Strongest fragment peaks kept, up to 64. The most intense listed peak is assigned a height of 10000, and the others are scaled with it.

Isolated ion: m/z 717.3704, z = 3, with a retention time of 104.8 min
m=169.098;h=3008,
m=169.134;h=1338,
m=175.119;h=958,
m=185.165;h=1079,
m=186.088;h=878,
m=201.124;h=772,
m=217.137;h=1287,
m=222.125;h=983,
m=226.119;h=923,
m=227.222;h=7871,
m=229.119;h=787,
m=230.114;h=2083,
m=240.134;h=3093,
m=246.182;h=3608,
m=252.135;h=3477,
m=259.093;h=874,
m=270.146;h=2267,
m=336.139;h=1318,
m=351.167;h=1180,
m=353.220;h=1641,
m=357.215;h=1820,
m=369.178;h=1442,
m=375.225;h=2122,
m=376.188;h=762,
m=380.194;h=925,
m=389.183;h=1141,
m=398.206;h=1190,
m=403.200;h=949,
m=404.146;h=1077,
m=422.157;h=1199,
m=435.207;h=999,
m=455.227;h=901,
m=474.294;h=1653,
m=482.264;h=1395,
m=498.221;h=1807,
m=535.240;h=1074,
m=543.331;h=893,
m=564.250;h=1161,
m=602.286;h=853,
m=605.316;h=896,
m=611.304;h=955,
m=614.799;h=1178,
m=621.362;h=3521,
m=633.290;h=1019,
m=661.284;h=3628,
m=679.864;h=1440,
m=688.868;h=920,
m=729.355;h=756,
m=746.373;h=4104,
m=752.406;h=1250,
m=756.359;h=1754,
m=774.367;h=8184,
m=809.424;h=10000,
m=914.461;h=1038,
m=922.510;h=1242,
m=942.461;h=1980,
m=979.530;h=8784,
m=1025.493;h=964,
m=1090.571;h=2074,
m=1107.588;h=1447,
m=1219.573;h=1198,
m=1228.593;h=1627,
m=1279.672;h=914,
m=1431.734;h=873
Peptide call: (pyro)-QKEEYLPATQGLGMFVEVK - 99%
Modified residues: cyclisation to pyroglutamate on the N-terminus; Chemical formula: C98H152N22O30S; Calculated monoisotopic mass: 2149.0765 Da; Precursor error: +6.0 ppm; Source protein: Tmed9 protein (tmed9, Q561X2); Measured neutral mass: 2149.089 Da; Residues whose order the peaks leave open: Q1-K2, V18-K19
Peaks accounted for: y2 = 246.18, y3 = 375.23, y4 = 474.29, y5 = 621.36, y6 = 752.41, y7 = 809.42, y8 = 922.51, y9 = 979.53, y10 = 1107.59, y12 = 1279.67, y13²⁺ = 688.87, b2 = 240.13, b3 = 369.18, b4 = 498.22, b5 = 661.28, b6 = 774.37, b8 = 942.46, b11 = 1228.59, b11²⁺ = 614.80, y3-H2O = 357.22, y10-NH3 = 1090.57, y13-H2O²⁺ = 679.86, b2-H2O = 222.13, b3-H2O = 351.17, b6-H2O = 756.36, b9-H2O = 1025.49, a5 = 633.29, a6 = 746.37, a8 = 914.46, internal PA = 169.10, internal QG = 186.09, internal VE-CO = 201.12, internal VE = 229.12, internal TQ = 230.11, internal PAT-H2O = 252.14, internal EE = 259.09, internal PAT = 270.15, internal GMF = 336.14, internal FVE = 376.19, internal PATQ = 398.21, internal EEY-H2O = 404.15, internal EEY = 422.16, internal GMFV = 435.21, internal PATQG = 455.23, internal EEYL = 535.24

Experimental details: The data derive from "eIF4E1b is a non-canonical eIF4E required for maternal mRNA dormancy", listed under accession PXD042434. The sample originates from Danio rerio. Cleavage enzyme: trypsin. Fragmentation mode: HCD.